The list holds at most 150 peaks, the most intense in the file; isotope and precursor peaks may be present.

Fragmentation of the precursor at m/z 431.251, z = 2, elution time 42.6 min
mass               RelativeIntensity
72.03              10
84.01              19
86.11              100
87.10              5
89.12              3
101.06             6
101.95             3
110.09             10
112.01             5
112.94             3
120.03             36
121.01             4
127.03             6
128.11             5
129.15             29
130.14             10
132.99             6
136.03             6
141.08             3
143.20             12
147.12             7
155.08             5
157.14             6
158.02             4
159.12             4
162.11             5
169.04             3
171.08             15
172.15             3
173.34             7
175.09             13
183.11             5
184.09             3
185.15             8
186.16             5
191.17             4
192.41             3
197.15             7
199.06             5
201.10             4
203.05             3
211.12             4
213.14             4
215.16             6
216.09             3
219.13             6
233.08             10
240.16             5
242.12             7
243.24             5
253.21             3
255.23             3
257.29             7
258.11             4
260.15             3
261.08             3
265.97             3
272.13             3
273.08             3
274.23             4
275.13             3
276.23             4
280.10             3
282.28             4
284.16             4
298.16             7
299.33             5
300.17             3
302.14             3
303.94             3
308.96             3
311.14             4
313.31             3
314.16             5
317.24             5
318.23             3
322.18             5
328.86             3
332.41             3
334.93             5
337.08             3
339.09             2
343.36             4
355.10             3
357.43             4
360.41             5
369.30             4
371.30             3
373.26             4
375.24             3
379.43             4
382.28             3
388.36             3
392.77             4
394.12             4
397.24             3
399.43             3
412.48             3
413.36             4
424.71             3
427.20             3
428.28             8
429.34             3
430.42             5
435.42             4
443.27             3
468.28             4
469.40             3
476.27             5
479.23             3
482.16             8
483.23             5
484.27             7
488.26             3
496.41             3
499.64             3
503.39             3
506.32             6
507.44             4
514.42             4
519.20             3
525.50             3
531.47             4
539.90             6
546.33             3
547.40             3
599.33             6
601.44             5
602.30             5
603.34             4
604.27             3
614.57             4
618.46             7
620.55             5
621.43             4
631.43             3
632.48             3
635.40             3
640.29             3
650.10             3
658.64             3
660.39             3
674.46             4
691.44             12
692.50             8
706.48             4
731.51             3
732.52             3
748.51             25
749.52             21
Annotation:
175.09,y1 +R
322.18,y2 +F
506.32,y4 +AL
691.44,y6 +AN
748.51,y7 +G
171.08,b2 +LG
242.12,b3 +A
427.20,b5 +NA
143.20,a2
120.03,imm. F
Candidates: {"LGANALFR": "99%"}
Modified residues: none
Molecular formula: C39H64N12O10
Theoretical neutral mass: 860.4868 Da
Backbone bonds with an ion: 7 of 7
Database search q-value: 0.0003

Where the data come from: In terms of species, the sample is from Toxoplasma gondii. Protease: trypsin. The spectra were recorded on Orbitrap Eclipse. Fragment masses are of low resolution, good to about 0.5 m/z.